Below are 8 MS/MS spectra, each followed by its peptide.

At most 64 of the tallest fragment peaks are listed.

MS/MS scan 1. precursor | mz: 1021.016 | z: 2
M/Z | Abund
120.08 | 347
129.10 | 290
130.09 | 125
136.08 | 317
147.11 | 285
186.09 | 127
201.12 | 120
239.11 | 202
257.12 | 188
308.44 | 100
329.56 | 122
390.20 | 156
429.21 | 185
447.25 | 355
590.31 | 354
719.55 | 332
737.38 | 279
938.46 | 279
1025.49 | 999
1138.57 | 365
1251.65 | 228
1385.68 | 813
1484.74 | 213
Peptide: ATAGQQVFDSSVLFTVQDK
Estimated probability: 90%
Monoisotopic mass: 2040.0164 Da | Matched intensity: 57% | Neutral mass: 2040.017 Da | Residues the ladder does not order: A1-Q5, F8-L13, T15-V16, Q17-D18
Ions assigned: 147.11 = y1+, 390.20 = y3+, 590.31 = y5+, 737.38 = y6+, 1385.68 = y12+, 1484.74 = y13+, 429.21 = b5+, 129.10 = y1-H2O+, 130.09 = y1-NH3+, 186.09 = internal GQ, 201.12 = internal TV, 257.12 = internal QQ, 447.25 = internal SVLF, 120.08 = imm F

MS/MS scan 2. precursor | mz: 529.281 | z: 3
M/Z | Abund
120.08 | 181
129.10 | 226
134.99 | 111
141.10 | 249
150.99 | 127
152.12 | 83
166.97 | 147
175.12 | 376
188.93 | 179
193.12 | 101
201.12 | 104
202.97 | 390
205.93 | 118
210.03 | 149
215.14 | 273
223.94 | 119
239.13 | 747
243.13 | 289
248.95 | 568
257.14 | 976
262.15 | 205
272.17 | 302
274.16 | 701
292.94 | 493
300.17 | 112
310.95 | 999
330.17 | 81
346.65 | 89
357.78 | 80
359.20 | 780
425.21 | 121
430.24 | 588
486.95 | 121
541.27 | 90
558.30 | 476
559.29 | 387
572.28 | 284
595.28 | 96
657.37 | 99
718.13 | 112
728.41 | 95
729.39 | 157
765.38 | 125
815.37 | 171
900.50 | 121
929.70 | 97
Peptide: LWTGEVTAAVQASPR
Estimated probability: 99%
Monoisotopic mass: 1584.8260 Da | Matched intensity: 25% | Neutral mass: 1584.821 Da | Residues the ladder does not order: L1-W2, T3-V6, T7-A8
Ions assigned: 175.12 = y1+, 272.17 = y2+, 359.20 = y3+, 430.24 = y4+, 558.30 = y5+, 657.37 = y6+, 728.41 = y7+, 900.50 = y9+, 300.17 = b2+, 541.27 = y5-NH3+, 330.17 = internal EVT

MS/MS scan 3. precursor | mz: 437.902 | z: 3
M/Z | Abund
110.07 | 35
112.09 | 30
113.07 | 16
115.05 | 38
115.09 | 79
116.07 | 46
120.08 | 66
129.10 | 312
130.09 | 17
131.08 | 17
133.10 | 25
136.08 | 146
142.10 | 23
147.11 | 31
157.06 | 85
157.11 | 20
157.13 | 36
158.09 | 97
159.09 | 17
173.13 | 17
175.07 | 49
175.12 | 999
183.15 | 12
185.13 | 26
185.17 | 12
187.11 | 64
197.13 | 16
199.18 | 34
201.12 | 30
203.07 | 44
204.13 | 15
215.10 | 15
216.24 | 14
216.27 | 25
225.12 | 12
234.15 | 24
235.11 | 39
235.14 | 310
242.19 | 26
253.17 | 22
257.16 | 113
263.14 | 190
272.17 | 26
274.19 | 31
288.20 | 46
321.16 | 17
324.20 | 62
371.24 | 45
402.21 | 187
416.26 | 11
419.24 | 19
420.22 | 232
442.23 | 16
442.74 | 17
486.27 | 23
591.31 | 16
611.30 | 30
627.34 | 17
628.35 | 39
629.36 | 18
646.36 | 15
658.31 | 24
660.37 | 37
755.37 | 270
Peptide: SDLLKPGDDVPR
Estimated probability: 99%
Monoisotopic mass: 1310.6830 Da | Matched intensity: 37% | Neutral mass: 1310.684 Da | Residues the ladder does not order: S1-D2, G7-D8
Ions assigned: 175.12 = y1+, 272.17 = y2+, 371.24 = y3+, 486.27 = y4+, 658.31 = y6+, 755.37 = y7+, 442.23 = y8++, 203.07 = b2+, 157.11 = y1-H2O+, 158.09 = y1-NH3+, 175.07 = a2+, 112.09 = imm R-NH3, 442.74 = y8++ isotope

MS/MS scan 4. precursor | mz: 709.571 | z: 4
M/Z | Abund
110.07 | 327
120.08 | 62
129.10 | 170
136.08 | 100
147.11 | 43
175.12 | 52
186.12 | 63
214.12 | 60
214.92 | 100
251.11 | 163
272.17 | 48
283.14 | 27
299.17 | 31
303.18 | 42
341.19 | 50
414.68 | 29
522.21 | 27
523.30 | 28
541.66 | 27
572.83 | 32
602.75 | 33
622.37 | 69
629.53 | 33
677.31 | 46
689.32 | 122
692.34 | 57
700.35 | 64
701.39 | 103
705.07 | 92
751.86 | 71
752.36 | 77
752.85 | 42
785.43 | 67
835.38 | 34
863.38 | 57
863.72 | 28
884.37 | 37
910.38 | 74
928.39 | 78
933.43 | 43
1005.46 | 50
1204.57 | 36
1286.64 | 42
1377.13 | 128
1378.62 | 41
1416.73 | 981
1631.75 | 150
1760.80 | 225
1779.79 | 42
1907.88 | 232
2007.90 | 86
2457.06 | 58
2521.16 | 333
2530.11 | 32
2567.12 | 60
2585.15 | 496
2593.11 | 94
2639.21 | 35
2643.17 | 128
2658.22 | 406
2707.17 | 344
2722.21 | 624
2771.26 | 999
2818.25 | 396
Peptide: (ac)-AHGDRM(ox)TTFEESERESEYGYVRK
Estimated probability: 90%
Monoisotopic mass: 2834.2566 Da | Matched intensity: 46% | Neutral mass: 2834.255 Da | Residues the ladder does not order: G3-T8, S12-E13, R14-E17, G19-R22
Ions assigned: 147.11 = y1+, 622.37 = y5+, 785.43 = y6+, 1286.64 = y10+, 751.86 = y12++, 1631.75 = y13+, 1760.80 = y14+, 1907.88 = y15+, 2585.15 = y21+, 2722.21 = y22+, 251.11 = b2+, 928.39 = b8+, 602.75 = b10++, 129.10 = y1-H2O+, 303.18 = y5-NH3++, 2521.16 = y21-CH4SO+, 2567.12 = y21-H2O+, 2658.22 = y22-CH4SO+, 910.38 = b8-H2O+, 705.07 = parent-H2O++++, 110.07 = imm H, 120.08 = imm F, 136.08 = imm Y, 752.36 = y12++ isotope

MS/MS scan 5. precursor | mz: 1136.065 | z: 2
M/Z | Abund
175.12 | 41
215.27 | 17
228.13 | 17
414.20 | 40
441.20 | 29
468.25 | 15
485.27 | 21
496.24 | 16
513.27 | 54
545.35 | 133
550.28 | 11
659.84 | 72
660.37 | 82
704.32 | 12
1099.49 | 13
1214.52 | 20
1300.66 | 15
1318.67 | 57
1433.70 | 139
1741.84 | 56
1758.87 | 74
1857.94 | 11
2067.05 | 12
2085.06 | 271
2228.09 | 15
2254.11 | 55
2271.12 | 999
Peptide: ADLNVPLDDSQNITDDTRIR
Estimated probability: 90%
Monoisotopic mass: 2270.1139 Da | Matched intensity: 93% | Neutral mass: 2270.115 Da | Residues the ladder does not order: A1-D2, L3-N4, P6-D8, S10-D15, T17-I19
Ions assigned: 175.12 = y1+, 545.35 = y4+, 660.37 = y5+, 1318.67 = y11+, 659.84 = y11++, 1433.70 = y12+, 1758.87 = y15+, 1857.94 = y16+, 2085.06 = y18+, 414.20 = b4+, 513.27 = b5+, 1300.66 = y11-H2O+, 1741.84 = y15-NH3+, 2067.05 = y18-H2O+, 496.24 = b5-NH3+, 485.27 = a5+, 2271.12 = parent+, 228.13 = internal LN, 441.20 = internal PLDD

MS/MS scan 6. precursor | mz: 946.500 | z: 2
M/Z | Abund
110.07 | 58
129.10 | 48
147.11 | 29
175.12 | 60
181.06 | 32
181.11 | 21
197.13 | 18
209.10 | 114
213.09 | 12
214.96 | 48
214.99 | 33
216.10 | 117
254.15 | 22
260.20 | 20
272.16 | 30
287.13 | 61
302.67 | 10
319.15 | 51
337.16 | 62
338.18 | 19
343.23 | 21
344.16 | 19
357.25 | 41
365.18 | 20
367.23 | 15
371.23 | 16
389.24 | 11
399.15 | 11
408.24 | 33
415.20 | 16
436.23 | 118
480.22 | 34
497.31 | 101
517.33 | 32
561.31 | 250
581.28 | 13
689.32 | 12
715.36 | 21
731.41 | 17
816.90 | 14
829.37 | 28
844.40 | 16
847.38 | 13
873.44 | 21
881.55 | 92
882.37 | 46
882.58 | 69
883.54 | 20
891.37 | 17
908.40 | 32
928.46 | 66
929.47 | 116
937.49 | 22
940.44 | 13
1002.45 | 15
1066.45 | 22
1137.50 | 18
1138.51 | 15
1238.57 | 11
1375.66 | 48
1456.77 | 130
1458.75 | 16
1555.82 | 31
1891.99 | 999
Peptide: HAQVPEEARELDKELK
Estimated probability: 90%
Monoisotopic mass: 1890.9799 Da | Matched intensity: 53% | Neutral mass: 1890.985 Da | Residues the ladder does not order: H1-A2, P5-D12
Ions assigned: 147.11 = y1+, 260.20 = y2+, 389.24 = y3+, 517.33 = y4+, 1456.77 = y12+, 1555.82 = y13+, 209.10 = b2+, 337.16 = b3+, 436.23 = b4+, 1375.66 = b12+, 816.90 = b14++, 873.44 = b15++, 129.10 = y1-H2O+, 371.23 = y3-H2O+, 319.15 = b3-H2O+, 844.40 = b8-H2O+, 181.11 = a2+, 408.24 = a4+, 937.49 = parent-H2O++, 1891.99 = parent+, 110.07 = imm H

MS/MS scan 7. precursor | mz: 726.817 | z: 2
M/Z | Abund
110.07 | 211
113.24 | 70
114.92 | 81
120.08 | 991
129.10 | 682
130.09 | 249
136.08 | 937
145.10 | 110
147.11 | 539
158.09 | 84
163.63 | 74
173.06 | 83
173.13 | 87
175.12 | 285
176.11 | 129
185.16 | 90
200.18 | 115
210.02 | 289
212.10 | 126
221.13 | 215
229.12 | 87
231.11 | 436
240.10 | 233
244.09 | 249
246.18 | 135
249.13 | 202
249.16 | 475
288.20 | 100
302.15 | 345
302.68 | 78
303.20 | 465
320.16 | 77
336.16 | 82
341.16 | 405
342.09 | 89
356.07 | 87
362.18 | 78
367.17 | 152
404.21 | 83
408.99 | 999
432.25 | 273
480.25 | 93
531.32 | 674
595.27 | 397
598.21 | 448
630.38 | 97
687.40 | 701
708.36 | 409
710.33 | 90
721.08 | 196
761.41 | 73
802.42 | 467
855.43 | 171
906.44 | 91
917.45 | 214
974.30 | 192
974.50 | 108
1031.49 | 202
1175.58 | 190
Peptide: (pyro)-QQDQDFIDSM(ox)VK
Estimated probability: 99%
Monoisotopic mass: 1451.6239 Da | Matched intensity: 29% | Neutral mass: 1451.619 Da | Residues the ladder does not order: Q1-Q2, D3-D5, S9-M10
Ions assigned: 147.11 = y1+, 246.18 = y2+, 480.25 = y4+, 595.27 = y5+, 708.36 = y6+, 855.43 = y7+, 240.10 = b2+, 598.21 = b5+, 129.10 = y1-H2O+, 130.09 = y1-NH3+, 212.10 = a2+, 120.08 = imm F

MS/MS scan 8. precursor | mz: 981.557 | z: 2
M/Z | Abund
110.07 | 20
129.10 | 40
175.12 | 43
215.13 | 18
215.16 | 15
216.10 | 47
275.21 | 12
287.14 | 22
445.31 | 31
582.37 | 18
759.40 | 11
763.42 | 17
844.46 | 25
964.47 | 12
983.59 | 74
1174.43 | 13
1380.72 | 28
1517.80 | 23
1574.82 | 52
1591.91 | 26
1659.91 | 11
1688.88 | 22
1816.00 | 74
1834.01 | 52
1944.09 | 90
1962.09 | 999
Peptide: AIADRVHGLAGTFAHGLKK
Estimated probability: 90%
Monoisotopic mass: 1961.0959 Da | Matched intensity: 77% | Neutral mass: 1961.099 Da | Residues the ladder does not order: A1-D4, R5-H7, G8-A14
Ions assigned: 275.21 = y2+, 445.31 = y4+, 582.37 = y5+, 1591.91 = y15+, 763.42 = b7+, 1380.72 = b14+, 1517.80 = b15+, 759.40 = b15++, 1574.82 = b16+, 844.46 = b17++, 1816.00 = b18+, 129.10 = y1-H2O+, 1962.09 = parent+, 110.07 = imm H

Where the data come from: The sample material stems from Brachypodium distachyon. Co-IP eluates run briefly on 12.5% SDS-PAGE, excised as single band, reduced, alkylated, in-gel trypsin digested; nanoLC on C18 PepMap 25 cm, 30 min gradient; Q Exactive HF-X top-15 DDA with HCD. Enzyme: trypsin. Fragment peaks have been charge-reduced to 1+ wherever their charge could be determined.